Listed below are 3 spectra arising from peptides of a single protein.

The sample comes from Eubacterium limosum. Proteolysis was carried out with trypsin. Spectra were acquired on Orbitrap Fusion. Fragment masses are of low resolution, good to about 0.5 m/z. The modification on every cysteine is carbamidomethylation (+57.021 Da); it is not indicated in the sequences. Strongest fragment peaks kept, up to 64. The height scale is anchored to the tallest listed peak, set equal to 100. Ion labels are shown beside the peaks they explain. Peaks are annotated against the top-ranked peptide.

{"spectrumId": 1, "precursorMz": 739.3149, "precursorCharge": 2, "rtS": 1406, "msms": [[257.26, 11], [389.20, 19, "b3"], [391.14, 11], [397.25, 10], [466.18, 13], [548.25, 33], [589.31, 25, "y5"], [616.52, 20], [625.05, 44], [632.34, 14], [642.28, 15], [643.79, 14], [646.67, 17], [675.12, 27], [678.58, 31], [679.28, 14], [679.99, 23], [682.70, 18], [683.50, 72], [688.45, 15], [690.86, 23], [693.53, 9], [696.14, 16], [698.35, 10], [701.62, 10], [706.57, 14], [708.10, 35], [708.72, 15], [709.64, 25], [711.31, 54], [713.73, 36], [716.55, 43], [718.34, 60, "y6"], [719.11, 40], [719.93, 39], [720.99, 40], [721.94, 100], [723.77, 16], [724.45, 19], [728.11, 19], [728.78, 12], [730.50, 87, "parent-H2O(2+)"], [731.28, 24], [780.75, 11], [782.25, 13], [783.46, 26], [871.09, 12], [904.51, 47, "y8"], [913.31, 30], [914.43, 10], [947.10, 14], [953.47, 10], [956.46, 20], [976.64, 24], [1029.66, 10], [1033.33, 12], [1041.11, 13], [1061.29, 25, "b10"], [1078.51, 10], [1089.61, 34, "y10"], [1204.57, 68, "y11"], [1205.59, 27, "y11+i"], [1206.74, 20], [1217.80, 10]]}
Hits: {"ICDGQGEEGDIER": 0.99}

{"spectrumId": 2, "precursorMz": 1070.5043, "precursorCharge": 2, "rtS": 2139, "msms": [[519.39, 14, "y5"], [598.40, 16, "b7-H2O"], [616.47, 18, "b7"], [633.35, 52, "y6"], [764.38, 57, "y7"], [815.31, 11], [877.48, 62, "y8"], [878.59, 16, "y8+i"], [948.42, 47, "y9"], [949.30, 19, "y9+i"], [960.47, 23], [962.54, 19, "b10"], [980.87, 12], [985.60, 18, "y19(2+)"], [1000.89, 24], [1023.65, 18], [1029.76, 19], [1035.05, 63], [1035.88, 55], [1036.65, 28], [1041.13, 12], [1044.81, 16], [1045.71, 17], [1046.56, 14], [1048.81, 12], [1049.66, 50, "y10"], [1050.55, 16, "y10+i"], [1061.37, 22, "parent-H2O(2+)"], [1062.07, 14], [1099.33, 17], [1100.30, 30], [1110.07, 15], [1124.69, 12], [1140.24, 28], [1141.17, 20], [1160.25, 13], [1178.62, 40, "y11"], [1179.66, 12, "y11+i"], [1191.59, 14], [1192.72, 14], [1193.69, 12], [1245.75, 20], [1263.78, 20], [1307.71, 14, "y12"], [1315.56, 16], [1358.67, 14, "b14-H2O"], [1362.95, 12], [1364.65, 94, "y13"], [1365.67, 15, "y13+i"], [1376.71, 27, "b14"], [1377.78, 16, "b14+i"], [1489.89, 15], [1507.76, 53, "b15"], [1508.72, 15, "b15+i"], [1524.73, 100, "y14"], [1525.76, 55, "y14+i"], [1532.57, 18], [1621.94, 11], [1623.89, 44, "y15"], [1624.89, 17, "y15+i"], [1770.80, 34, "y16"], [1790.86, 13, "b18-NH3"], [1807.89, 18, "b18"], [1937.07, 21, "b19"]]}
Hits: {"LGAGAFVCGEETALMNSVEGK": 0.99}

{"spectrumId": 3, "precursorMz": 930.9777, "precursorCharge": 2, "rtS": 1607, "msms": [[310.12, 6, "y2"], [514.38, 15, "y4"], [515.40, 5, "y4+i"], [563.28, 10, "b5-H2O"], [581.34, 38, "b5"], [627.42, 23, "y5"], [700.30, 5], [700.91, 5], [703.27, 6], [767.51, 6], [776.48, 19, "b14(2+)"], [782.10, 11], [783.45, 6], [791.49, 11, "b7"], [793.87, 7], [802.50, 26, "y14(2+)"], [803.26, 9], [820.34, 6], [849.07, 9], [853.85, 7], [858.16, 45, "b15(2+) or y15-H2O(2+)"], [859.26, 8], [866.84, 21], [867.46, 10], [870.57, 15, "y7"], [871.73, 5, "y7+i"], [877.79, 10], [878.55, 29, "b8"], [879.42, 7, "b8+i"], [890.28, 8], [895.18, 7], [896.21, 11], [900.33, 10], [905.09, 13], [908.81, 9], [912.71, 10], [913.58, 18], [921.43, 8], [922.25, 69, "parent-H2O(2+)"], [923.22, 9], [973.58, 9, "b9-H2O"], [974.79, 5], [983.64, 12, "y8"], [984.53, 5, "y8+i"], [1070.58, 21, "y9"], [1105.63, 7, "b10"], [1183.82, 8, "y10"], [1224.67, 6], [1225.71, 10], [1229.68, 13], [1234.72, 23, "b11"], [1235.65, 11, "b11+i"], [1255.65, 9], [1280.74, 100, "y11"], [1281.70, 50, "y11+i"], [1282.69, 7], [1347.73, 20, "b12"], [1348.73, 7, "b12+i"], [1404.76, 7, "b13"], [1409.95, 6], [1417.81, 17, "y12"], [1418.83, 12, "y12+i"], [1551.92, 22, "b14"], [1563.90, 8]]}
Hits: {"KEGEHPLSINELGFYK": 0.99}

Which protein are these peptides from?
NADH dehydrogenase (B2M23_11930, A0AAC9QUJ7).

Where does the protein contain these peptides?
KEGEHPLSINELGFYK (98-113), LGAGAFVCGEETALMNSVEGK (279-299), ICDGQGEEGDIER (477-489).

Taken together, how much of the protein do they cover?
50 of its 599 residues (8%).